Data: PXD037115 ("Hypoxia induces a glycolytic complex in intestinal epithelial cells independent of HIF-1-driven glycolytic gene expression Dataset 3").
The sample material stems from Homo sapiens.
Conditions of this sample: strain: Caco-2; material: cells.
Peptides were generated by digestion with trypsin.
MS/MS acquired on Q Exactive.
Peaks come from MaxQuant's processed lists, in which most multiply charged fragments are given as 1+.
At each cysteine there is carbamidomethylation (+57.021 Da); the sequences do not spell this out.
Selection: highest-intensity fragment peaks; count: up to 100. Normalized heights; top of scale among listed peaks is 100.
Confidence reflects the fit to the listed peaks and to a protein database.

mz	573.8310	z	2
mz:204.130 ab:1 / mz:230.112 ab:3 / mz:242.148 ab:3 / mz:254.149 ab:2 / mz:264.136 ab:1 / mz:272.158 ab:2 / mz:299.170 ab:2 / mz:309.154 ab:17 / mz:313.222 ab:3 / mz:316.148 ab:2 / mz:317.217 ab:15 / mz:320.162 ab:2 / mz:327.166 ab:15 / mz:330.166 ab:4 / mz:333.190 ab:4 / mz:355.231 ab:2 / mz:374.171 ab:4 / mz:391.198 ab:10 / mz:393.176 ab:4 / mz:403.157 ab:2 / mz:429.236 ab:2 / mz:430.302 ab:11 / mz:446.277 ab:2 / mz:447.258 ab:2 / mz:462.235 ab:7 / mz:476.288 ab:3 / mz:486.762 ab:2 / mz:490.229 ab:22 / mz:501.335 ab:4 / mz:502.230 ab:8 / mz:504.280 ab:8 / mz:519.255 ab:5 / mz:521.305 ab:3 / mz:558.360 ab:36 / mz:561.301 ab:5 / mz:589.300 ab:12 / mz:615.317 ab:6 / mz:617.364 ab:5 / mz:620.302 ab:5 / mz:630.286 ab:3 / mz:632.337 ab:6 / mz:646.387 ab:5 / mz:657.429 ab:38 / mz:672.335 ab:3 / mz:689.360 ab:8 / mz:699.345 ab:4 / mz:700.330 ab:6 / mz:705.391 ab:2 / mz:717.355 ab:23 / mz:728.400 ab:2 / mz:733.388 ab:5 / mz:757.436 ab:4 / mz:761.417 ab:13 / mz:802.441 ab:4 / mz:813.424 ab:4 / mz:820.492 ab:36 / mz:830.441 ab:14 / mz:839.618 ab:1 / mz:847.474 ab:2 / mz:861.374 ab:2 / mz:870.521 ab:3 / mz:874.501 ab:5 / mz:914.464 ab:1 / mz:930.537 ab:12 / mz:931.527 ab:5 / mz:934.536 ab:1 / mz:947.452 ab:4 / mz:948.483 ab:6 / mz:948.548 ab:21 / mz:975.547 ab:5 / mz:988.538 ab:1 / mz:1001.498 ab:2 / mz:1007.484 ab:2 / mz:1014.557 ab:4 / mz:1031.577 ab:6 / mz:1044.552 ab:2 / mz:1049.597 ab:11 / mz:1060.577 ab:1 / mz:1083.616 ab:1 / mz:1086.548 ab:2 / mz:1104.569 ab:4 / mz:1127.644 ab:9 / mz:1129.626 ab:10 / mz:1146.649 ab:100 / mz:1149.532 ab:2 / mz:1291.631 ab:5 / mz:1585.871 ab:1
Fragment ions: 1146.649: prec+; 657.429: y7+; 558.360: y6+; 820.492: y8+; 717.355: b7+; 490.229: b4+; 948.548: y9+; 309.154: b3-H2O+; 317.217: y3+; 327.166: b3+; 830.441: b8+; 589.300: b5+; 1049.597: y10+; 430.302: y4+; 391.198: int(QYV); 689.360: a7+; 462.235: a4+; 700.330: b7-NH3+; 1031.577: y10-H2O+; 931.527: y9-NH3+; 561.301: a5+; 501.335: y5+; 802.441: a8+; 393.176: int(TQY); 699.345: b7-H2O+; 230.112: int(TQ); 242.148: int(GAI); 355.231: int(GAII); 320.162: int(YVG); 299.170: a3+
What it could be:
- PTQYVGAIIGK, probability 0.99
PTMs: none; Mass error: +2.6 ppm; Share of listed intensity explained: 67%; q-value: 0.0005; Protein: Insulin-like growth factor 2 mRNA-binding protein 1 (IGF2BP1, Q9NZI8); Organism: Homo sapiens; Cleavage: one end was not made by the enzyme